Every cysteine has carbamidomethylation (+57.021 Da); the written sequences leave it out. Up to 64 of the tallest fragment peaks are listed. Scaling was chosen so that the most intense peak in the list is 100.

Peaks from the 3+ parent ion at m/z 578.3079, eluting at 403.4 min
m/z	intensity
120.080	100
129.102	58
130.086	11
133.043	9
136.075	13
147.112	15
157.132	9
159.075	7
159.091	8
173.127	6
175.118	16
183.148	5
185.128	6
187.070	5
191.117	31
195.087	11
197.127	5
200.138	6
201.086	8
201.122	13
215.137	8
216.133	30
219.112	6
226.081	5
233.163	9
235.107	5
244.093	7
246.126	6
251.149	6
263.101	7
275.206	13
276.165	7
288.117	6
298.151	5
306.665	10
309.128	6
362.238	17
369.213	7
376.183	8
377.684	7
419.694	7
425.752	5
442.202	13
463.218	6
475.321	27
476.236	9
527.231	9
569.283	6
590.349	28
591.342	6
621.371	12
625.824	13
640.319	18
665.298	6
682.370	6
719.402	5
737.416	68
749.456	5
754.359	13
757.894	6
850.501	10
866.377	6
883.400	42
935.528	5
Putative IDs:
1. AFGHNINEIFDISKK [secure, 99%]
Molecular formula: C79H121N21O23
Calculated mass: 1731.8944 Da
Intensity explained: 73%
Cleavages seen: 11 of 14
Protein match: Alpha-actinin (TRIADDRAFT_37811, B3S0V2)
Protein positions: 669-683
Observed mass: 1731.902 Da
Residues the ladder does not order: A1-F2, G3-N5
Fragment assignments: 120.080 [imm(F)], 129.102 [y1-H2O], 130.086 [y1-NH3], 147.112 [y1], 173.127 [int(IS-CO)], 191.117 [a2], 195.087 [int(GH)], 201.122 [int(IS)], 216.133 [int(SK)], 219.112 [b2], 226.081 [int(NE-H2O)], 235.107 [int(FD-CO)], 244.093 [int(NE)], 263.101 [int(FD)], 275.206 [y2], 309.128 [int(GHN)], 362.238 [y3], 369.213 [y6++], 376.183 [int(IFD)], 377.684 [b7++], 425.752 [y7++], 442.202 [b8++], 463.218 [int(FDIS)], 475.321 [y4], 527.231 [b5], 590.349 [y5], 640.319 [b6], 719.402 [y6-H2O], 737.416 [y6], 754.359 [b7], 757.894 [y13++], 850.501 [y7], 866.377 [b8-NH3], 883.400 [b8]

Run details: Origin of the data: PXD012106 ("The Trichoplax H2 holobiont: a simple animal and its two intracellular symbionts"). Sample from Trichoplax sp. H2. Conditions of this sample: material: whole animals. The proteins underwent trypsin digestion. Acquisition details: instrument Q Exactive, fragmentation HCD.